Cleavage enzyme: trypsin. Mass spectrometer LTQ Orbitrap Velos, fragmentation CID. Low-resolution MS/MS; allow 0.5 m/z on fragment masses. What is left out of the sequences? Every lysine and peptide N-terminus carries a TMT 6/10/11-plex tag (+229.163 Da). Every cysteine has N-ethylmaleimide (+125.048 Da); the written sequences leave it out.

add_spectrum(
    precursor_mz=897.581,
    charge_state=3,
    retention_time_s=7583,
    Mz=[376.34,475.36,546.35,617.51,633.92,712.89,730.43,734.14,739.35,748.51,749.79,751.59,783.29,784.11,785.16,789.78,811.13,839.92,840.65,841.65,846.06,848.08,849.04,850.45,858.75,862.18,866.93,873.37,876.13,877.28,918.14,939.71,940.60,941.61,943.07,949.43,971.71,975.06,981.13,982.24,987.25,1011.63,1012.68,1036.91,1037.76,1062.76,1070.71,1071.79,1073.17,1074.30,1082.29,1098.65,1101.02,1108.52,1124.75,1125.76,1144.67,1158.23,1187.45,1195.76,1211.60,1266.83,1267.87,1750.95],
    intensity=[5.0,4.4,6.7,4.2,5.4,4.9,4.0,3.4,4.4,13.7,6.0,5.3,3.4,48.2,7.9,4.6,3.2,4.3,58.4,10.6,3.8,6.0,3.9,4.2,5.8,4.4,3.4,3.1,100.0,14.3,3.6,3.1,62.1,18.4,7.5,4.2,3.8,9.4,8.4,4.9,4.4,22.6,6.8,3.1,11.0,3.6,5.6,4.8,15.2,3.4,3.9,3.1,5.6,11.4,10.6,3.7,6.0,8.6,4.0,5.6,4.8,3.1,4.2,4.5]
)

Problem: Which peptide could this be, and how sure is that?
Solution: AKELGLPVGTAAIAPIIAAVK
P(correct): 0.99

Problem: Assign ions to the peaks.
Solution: [(376.34, "y1"), (475.36, "y2"), (546.35, "y3"), (617.51, "y4"), (730.43, "y5"), (940.60, "y7"), (1011.63, "y8"), (1124.75, "y9"), (811.13, "y15++"), (1070.71, "b6"), (748.51, "b11++"), (784.11, "b12++"), (840.65, "b13++"), (1750.95, "b14"), (876.13, "b14++"), (981.13, "b16++"), (1037.76, "b17++"), (1073.17, "b18++"), (1108.52, "b19++"), (1158.23, "b20++"), (939.71, "b5-H2O"), (941.61, "y7 isotope"), (1012.68, "y8 isotope"), (1071.79, "b6 isotope"), (1125.76, "y9 isotope")]

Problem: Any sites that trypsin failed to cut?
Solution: Yes, 1: after K2.

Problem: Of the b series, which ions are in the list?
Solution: b6, b11, b12, b13, b14, b16, b17, b18, b19 and b20.